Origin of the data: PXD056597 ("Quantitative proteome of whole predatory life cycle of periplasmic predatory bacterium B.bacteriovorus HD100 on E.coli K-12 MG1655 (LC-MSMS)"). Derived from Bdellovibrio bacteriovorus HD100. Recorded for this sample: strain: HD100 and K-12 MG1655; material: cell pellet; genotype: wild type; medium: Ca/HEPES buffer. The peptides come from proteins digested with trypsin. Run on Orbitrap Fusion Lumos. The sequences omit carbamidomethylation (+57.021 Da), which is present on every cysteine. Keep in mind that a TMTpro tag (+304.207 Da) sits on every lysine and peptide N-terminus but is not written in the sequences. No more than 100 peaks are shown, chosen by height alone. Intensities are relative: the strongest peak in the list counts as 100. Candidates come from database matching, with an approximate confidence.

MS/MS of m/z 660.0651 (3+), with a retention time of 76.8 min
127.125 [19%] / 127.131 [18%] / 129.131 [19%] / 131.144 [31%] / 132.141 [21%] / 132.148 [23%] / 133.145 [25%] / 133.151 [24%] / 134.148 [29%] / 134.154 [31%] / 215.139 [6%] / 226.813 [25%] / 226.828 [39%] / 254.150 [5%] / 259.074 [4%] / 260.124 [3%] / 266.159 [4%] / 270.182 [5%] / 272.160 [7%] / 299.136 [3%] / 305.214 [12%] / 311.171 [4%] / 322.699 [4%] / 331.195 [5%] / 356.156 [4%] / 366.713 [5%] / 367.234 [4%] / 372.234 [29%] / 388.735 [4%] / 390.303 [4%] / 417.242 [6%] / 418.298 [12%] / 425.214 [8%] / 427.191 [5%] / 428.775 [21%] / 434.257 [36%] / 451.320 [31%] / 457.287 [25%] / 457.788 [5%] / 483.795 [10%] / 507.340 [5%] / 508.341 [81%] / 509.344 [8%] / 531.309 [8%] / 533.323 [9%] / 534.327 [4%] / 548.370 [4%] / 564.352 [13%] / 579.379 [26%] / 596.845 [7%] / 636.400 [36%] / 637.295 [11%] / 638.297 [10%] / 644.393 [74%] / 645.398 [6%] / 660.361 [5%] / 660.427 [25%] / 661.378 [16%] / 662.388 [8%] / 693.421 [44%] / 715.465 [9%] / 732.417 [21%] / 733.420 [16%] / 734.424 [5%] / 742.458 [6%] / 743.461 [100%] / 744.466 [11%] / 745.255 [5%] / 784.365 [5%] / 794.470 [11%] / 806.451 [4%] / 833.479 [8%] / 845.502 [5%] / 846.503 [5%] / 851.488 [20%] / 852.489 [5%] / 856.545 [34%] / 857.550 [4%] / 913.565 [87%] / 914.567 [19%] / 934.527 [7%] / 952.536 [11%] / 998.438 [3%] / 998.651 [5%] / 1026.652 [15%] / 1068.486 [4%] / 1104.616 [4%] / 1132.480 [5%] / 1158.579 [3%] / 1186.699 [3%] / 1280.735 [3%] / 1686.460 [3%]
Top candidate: EPLVLGITGTGGAGK
Confidence in the match: 0.99
Mods: only the fixed ones; Calculated mass: 1977.1756 Da; Precursor mass error: -1.1 ppm; Share of listed intensity explained: 69%; Cleavages seen: 14 of 14; Source protein: Fused isobutyryl-CoA mutase (icmF, Q6MLZ8); Location: 196-210; Organism: Bdellovibrio bacteriovorus; Order taken from the database: none
Ions assigned:
* 127.125 = reporter
* 127.131 = reporter
* 129.131 = reporter
* 131.144 = reporter
* 132.141 = reporter
* 132.148 = reporter
* 133.145 = reporter
* 133.151 = reporter
* 134.148 = reporter
* 134.154 = reporter
* 215.139 = IT internal
* 254.150 = GIT-H2O internal
* 260.124 = TGT internal
* 270.182 = VLG internal
* 272.160 = GIT internal
* 305.214 = tag ion
* 388.735 = y6-H2O++
* 417.242 = y7-H2O++
* 434.257 = b1
* 451.320 = y1
* 508.341 = y2
* 509.344 = y2 isotope
* 531.309 = b2
* 579.379 = y3
* 636.400 = y4
* 644.393 = b3
* 645.398 = b3 isotope
* 693.421 = y5
* 715.465 = a4
* 743.461 = b4
* 744.466 = b4 isotope
* 794.470 = y6
* 833.479 = y7-H2O
* 851.488 = y7
* 852.489 = y7 isotope
* 856.545 = b5
* 857.550 = b5 isotope
* 913.565 = b6
* 914.567 = b6 isotope
* 934.527 = y8-H2O
* 952.536 = y8
* 998.651 = a7
* 1026.652 = b7